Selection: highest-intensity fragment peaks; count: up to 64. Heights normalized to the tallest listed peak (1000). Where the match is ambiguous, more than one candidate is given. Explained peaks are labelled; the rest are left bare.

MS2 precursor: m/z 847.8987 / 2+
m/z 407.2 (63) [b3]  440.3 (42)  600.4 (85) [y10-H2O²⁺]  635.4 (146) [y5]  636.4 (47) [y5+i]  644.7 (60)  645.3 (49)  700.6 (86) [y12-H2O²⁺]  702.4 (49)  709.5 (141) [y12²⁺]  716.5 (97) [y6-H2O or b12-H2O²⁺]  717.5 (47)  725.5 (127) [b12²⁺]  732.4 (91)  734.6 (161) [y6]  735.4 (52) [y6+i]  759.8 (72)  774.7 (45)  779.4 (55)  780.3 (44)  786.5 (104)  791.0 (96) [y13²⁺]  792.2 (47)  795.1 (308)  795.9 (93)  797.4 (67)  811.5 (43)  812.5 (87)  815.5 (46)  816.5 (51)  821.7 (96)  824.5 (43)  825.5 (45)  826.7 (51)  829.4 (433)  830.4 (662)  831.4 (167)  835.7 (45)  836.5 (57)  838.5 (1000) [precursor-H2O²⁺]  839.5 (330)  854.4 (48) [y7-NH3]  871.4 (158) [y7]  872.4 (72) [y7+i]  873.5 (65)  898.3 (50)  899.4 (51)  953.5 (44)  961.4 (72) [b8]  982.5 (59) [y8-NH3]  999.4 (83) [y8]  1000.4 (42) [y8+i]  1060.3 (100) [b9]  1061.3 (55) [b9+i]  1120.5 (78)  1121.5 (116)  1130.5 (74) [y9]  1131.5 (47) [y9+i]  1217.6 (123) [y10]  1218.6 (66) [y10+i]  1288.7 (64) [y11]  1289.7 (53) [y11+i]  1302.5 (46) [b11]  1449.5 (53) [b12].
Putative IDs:
#1 NYEASMQHVNQFVK (99%)
Chemical formula: C74H111N21O23S
Calculated monoisotopic mass: 1693.7882 Da
Precursor mass error: -3.2 ppm
Backbone bonds with an ion: 11 of 13
Neutral mass: 1693.783 Da
Stretches of unproven order: N10-Q11, V13-K14

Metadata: Organism of origin: Magallana gigas. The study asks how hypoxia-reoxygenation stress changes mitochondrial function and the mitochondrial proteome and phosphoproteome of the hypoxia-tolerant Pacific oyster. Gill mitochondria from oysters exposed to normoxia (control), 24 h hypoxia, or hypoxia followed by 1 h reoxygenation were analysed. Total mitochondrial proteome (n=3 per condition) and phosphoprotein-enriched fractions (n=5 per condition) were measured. Sample details: material: gill mitochondria; extract: phosphoprotein-enriched mitochondrial proteins. Proteins were proteolysed with trypsin. MS2 resolution: low (0.5 m/z tolerance).